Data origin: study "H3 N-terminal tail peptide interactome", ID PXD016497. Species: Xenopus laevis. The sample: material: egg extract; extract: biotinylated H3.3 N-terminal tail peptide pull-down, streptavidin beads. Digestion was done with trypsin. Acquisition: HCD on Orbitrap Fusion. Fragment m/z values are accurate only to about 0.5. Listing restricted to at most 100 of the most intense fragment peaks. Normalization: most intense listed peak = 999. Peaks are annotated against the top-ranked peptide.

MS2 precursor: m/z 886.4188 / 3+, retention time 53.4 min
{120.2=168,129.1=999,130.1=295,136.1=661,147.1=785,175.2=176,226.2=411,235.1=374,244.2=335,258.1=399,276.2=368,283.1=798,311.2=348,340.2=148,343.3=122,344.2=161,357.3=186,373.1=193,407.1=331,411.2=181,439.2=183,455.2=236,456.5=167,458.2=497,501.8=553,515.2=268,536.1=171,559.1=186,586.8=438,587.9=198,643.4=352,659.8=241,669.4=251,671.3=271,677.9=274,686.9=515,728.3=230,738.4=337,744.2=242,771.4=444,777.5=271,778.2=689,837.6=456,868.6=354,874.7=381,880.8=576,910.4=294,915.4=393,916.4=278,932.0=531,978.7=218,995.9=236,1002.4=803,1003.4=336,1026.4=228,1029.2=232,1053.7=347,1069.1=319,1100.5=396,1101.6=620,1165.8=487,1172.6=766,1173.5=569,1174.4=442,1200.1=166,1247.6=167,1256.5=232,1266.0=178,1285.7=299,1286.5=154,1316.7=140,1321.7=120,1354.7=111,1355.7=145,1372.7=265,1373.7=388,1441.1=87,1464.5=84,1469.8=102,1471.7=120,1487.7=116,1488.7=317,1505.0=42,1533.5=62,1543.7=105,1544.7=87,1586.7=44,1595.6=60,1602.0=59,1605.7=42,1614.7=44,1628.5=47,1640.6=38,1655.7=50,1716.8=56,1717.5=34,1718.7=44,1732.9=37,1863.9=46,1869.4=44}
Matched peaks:
y1	147.1
y2	276.2
y3	407.1
y6	778.2
y7	915.4
y8	1002.4
y8 2+	501.8
y10	1172.6
y10 2+	586.8
y13	1487.7
y13 2+	744.2
y15 2+	874.7
y16 2+	932.0
y21 3+	837.6
b2	311.2
b3	439.2
b7	910.4
b14	1655.7
b18 2+	1069.1
b21 2+	1256.5
y1-H2O	129.1
b4-NH3	536.1
a2	283.1
a3	411.2
y12 3+ or y7 2+	458.2
y11 2+ or b10 2+	643.4
b11-H2O 2+ or y12-H2O 2+	677.9
b11 2+ or y12 2+	686.9
y17 2+ or b17-H2O 2+	995.9
y11 or b10	1285.7
y12-H2O or b11-H2O	1354.7
y12 or b11	1372.7
immonium Y	136.1
y7 isotope	916.4
y8 isotope	1003.4
y10 isotope	1173.5
Peptide call: FYQNNKDFIDSLGLSHEQNMEK
Confidence: confident
Chemical formula: C116H173N31O39S | Calculated mass: 2656.2228 Da | Precursor error: +4.4 ppm | Matched intensity: 53% | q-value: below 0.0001 | Precursor neutral mass: 2656.235 Da | Order not fixed by the main ion series: N4-K6, F8-I9, D10-L12, G13-L14, E17-Q18